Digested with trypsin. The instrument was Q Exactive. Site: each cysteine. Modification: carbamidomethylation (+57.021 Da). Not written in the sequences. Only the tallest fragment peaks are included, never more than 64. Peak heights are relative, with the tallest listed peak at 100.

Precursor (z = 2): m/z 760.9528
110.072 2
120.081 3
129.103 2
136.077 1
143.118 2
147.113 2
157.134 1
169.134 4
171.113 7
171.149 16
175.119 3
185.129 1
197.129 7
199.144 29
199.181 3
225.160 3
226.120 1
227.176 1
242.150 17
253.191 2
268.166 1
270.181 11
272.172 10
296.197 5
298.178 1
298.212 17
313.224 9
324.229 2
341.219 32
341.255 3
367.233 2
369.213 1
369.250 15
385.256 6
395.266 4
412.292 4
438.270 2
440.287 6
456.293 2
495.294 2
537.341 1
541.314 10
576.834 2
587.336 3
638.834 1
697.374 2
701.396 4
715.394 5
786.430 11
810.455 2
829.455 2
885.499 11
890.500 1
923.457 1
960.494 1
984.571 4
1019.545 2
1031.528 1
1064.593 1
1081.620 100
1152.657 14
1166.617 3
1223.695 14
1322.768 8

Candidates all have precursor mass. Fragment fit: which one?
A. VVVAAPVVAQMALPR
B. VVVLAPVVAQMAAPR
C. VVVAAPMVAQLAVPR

A
Series b and y, matched ions: 20 for A, 6 for B and 14 for C.

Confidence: near certain
Peak annotations:
1081.620,y10
341.219,int(VVAA)
199.144,b2
242.150,int(VAA)
298.212,b3
171.149,a2
369.250,b4
1223.695,y12
1152.657,y11
885.499,y8
270.181,int(VVA)
786.430,y7
272.172,y2
541.314,y10++
1322.768,y13
197.129,int(PV)
171.113,int(VA)
440.287,b5
385.256,y3
296.197,int(PVV)
715.394,y6
412.292,a5
984.571,y9
169.134,int(PV-CO)
175.119,y1
587.336,y5
341.255,a4
143.118,int(VA-CO)
367.233,int(APVV)
456.293,y4
576.834,y11++
495.294,int(PVVAQ)
157.134,int(AL-CO)
268.166,int(APV)
537.341,b6
185.129,int(AL)
1064.593,y10-NH3
Another precursor seems to contribute: GDHWISLNAEQAMQGGADILR [z=3] - y7 701.396, y8 829.455, y9 960.494, y10 1031.528